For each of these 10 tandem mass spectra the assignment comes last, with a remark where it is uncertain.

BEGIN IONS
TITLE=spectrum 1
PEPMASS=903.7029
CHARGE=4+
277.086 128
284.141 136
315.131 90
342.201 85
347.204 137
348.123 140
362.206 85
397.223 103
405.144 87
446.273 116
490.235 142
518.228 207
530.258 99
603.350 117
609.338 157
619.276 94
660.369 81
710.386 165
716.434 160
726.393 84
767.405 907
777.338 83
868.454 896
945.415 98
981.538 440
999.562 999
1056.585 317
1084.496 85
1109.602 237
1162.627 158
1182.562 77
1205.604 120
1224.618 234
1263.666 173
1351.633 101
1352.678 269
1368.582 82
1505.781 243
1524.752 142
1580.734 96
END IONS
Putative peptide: (+57.02)-LASLHFPEDANVNDILDQAEVTYPWLLQSGAK 20%; alternatively LASLH(+57.02)FPEDANVNDILDQAEVTYPWLLQSGAK 15%
Too few site-determining ions to place the modification firmly.
Neutral mass: 3610.782 Da
Peak labels (top candidate): y4 at 362.206, y6 at 603.350, y7 at 716.434, y9 at 999.562, y10 at 1162.627, y11 at 1263.666, b6 at 726.393, b14 at 1580.734, y9-H2O at 981.538, int DQA at 315.131, int DIL at 342.201, int PWL at 397.223

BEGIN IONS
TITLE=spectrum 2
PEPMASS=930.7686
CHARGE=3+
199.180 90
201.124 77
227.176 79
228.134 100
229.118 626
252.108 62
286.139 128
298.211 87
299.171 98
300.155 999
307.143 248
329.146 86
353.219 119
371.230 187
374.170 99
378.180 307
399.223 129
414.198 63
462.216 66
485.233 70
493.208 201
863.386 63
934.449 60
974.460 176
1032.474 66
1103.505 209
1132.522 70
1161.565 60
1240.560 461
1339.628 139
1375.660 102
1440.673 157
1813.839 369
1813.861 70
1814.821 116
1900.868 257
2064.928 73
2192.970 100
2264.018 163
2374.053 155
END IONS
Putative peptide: IDAVQAEYSPFETVHETN(-17.03)GLIDAC(+57.02)K 70%
Neutral mass: 2789.284 Da
Peak labels: y2 at 307.143, y3 at 378.180, y4 at 493.208, y9 at 974.460, y10 at 1103.505, y11 at 1240.560, y12 at 1339.628, y13 at 1440.673, y16 at 1813.839, y17 at 1900.868, y18++ at 1032.474, y19 at 2192.970, y20 at 2264.018, y20++ at 1132.522, b2 at 229.118, b3 at 300.155, b4 at 399.223, y21-H2O at 2374.053, a2 at 201.124, a4 at 371.230, int LI-CO at 199.180, int LI at 227.176, int VQ at 228.134, int DAV at 286.139, int AVQ at 299.171, int QAE at 329.146, int PFE at 374.170, int DAVQ at 414.198

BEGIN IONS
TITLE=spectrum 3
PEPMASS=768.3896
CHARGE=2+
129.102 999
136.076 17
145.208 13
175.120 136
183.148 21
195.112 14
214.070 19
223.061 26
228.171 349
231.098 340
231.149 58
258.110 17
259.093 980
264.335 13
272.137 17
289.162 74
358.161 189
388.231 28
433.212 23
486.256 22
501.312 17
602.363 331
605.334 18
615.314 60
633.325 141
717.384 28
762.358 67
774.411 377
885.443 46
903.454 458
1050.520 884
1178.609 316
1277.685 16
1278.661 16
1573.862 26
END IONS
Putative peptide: no confident match
Neutral mass: 1534.765 Da

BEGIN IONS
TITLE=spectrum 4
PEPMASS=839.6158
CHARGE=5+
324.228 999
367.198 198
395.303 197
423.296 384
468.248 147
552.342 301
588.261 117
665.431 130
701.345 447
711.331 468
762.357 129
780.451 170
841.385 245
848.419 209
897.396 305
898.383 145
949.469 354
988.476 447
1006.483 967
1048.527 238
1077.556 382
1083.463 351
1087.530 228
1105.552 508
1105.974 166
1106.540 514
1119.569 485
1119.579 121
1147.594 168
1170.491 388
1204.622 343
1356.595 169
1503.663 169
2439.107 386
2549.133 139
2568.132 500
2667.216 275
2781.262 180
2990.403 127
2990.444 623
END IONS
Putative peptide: (+57.02)-SKGEELFTGVVPILVELDGDVNGHKFSVSGEGEGDATYGK 35%
Neutral mass: 4193.043 Da
Peak labels: y3 at 367.198, y4 at 468.248, y7 at 711.331, y9 at 897.396, y11 at 1083.463, y12 at 1170.491, y14 at 1356.595, y15 at 1503.663, y24 at 2439.107, y25 at 2568.132, y26 at 2667.216, y29 at 2990.444, b5 at 588.261, b6 at 701.345, b7 at 848.419, b8 at 949.469, b9 at 1006.483, b10 at 1105.552, b11 at 1204.622, b9-H2O at 988.476, b21-NH3++ at 1119.579, a10 at 1077.556, int PIL at 324.228, int VPIL at 423.296, int PILVE at 552.342

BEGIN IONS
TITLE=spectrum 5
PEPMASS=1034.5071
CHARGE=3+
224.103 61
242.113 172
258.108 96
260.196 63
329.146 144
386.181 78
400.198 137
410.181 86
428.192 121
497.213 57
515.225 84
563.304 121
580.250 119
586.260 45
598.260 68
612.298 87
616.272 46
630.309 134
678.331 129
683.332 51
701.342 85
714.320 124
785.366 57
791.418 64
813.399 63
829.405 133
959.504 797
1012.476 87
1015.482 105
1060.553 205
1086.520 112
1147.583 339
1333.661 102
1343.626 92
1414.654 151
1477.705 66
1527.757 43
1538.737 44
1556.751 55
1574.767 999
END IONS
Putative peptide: LSN(+0.98)SQVAQWAQEAIPGSWSTPAIDSSELK 80%; alternatively LSNSQ(+0.98)VAQWAQEAIPGSWSTPAIDSSELK 10%
Too few site-determining ions to place the modification firmly.
Neutral mass: 3100.499 Da
Peak labels (top candidate): y2 at 260.196, y5 at 563.304, y6 at 678.331, y7 at 791.418, y9 at 959.504, y10 at 1060.553, y11 at 1147.583, y12 at 1333.661, y14 at 1477.705, y15 at 1574.767, b6 at 630.309, b7 at 701.342, b8 at 829.405, b9 at 1015.482, b10 at 1086.520, b12 at 1343.626, b13 at 1414.654, y15-H2O at 1556.751, b6-H2O at 612.298, b7-H2O at 683.332, int PGS-H2O at 224.103, int PGS at 242.113, int QE at 258.108, int AQE at 329.146, int AQW at 386.181, int PGSW at 428.192, int WAQE at 515.225, int PGSWST at 616.272

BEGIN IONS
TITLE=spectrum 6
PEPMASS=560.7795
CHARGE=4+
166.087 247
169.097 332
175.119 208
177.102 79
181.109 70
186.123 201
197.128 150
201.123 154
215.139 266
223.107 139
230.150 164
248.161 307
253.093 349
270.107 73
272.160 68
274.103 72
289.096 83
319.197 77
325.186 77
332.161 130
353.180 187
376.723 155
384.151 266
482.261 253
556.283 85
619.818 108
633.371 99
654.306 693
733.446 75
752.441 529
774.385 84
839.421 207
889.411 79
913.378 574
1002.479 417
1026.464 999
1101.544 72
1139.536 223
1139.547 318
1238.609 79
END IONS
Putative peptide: HDYRPEDLIVYK(+57.02)GDYATK 75%
Neutral mass: 2239.089 Da
Peak labels: y2 at 248.161, y3 at 319.197, y4 at 482.261, y6 at 654.306, y7 at 839.421, y8 at 1002.479, y9 at 1101.544, b2 at 253.093, b7 at 913.378, b8 at 1026.464, b9 at 1139.547, b10 at 1238.609, b10++ at 619.818, y2-H2O at 230.150, parent-H2O++++ at 556.283

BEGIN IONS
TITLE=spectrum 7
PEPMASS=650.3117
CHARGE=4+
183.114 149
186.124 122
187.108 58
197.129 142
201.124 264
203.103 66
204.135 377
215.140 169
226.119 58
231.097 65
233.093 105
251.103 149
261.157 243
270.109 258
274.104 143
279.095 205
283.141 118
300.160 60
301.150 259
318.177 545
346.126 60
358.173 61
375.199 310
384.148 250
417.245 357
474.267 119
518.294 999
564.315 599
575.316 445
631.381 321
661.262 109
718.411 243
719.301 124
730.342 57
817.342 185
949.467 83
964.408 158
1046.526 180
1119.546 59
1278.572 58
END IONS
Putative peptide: (+57.02)-YDSTHGVFKGEITEDGSSLTVNGK 20%; alternatively YDSTH(+57.02)GVFKGEITEDGSSLTVNGK 20%
Too few site-determining ions to place the modification firmly.
Neutral mass: 2597.218 Da
Peak labels (top candidate): y2 at 204.135, y3 at 318.177, y4 at 417.245, y5 at 518.294, y6 at 631.381, y7 at 718.411, b5 at 661.262, b7 at 817.342, b8 at 964.408, b11 at 1278.572, y2-H2O at 186.124, y2-NH3 at 187.108, y3-NH3 at 301.150, int SL-H2O at 183.114, int IT-H2O at 197.129, int SL at 201.124, int TE-CO at 203.103, int IT at 215.140, int TE at 231.097, int TED at 346.126

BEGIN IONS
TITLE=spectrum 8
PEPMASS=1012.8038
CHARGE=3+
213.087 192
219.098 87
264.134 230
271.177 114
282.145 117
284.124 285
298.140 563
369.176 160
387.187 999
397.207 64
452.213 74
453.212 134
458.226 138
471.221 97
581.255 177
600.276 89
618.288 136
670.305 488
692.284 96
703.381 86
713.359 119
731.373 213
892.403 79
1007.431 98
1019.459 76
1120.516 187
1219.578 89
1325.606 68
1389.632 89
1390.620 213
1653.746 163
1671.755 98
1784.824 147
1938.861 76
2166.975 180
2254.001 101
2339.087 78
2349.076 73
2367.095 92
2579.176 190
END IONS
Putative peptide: AGGLGDFIC(+57.02)QQQNPTTIVIDSLPDAPAEA plus a calcium ion in place of two protons (+37.947 Da), site not determined 40%
Neutral mass: 3035.390 Da
Peak labels: y2 at 219.098, y4 at 387.187, y5 at 458.226, y7 at 670.305, b6 at 471.221, b7 at 618.288, b8 at 731.373, b10 at 1019.459, b13 at 1389.632, b20 at 2166.975, b21 at 2254.001, b22 at 2367.095, b24 at 2579.176, y4-H2O at 369.176, b6-H2O at 453.212, b7-H2O at 600.276, b8-H2O at 713.359, b16-NH3 at 1671.755, b17-NH3 at 1784.824, b22-H2O at 2349.076, a8 at 703.381, a22 at 2339.087, int PD at 213.087, int PDA at 284.124, int PAE at 298.140, int LPDA at 397.207, int PDAPA at 452.213, int PDAPAE at 581.255

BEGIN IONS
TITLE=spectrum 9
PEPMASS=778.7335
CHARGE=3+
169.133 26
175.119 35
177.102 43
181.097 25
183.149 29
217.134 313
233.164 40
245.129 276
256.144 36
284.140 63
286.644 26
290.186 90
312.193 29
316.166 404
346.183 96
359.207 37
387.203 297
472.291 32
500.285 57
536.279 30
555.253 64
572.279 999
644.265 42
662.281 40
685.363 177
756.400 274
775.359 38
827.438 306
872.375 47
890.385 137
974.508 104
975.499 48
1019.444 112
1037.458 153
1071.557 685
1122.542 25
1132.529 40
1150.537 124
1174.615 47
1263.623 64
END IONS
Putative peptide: TGLGW(+31.99)DLDFIIPFAAIPENGR 80%
Neutral mass: 2333.179 Da
Peak labels: y1 at 175.119, y3 at 346.183, y5 at 572.279, y5++ at 286.644, y6 at 685.363, y7 at 756.400, y8 at 827.438, y9 at 974.508, y10 at 1071.557, y10++ at 536.279, b6 at 662.281, b7 at 775.359, b8 at 890.385, b9 at 1037.458, b10 at 1150.537, b11 at 1263.623, y5-NH3 at 555.253, b6-H2O at 644.265, b8-H2O at 872.375, b9-H2O at 1019.444, b10-H2O at 1132.529, a10 at 1122.542, int PF-CO at 217.134, int PF at 245.129, int PFA at 316.166, int PFAA at 387.203, int PFAAI at 500.285

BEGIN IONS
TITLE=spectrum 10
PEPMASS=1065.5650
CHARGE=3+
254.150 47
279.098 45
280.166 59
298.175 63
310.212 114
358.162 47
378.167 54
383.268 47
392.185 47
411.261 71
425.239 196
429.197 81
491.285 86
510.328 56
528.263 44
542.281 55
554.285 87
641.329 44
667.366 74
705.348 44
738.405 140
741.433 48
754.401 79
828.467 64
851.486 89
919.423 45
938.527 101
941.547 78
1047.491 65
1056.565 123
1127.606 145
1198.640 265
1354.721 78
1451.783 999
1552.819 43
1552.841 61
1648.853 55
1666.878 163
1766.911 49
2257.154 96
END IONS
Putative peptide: LSPLVDELALYDVVNTPGVAADLSHISSVAK isolated at M+1 40%; alternatively LSPLVDELALYDVVN(+0.98)TPGVAADLSHISSVAK 5%
Either deamidation, or the instrument picked a heavier isotope.
Neutral mass: 3193.673 Da (M+1 peak)
Peak labels (top candidate): y5 at 491.285, y7 at 741.433, y8 at 828.467, y9 at 941.547, y10 at 1056.565, y11 at 1127.606, y12 at 1198.640, y14 at 1354.721, y15 at 1451.783, y16 at 1552.841, y17 at 1666.878, b3 at 298.175, b4 at 411.261, b5 at 510.328, b7 at 754.401, b9 at 938.527, y17-H2O at 1648.853, b3-H2O at 280.166, a4 at 383.268, int PGV at 254.150, int YD at 279.098, int PLV at 310.212, int DEL at 358.162, int YDV at 378.167, int LYD at 392.185, int PLVD at 425.239, int DELA at 429.197, int PLVDE at 554.285, int PLVDEL at 667.366

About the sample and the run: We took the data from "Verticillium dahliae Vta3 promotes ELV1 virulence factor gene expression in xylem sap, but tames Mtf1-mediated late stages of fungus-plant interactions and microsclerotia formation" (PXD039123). Species of origin: Verticillium dahliae JR2. Proteins were proteolysed with trypsin. Run on Q Exactive HF. Fragment m/z values are singly charged equivalents where a charge could be assigned, and as recorded otherwise.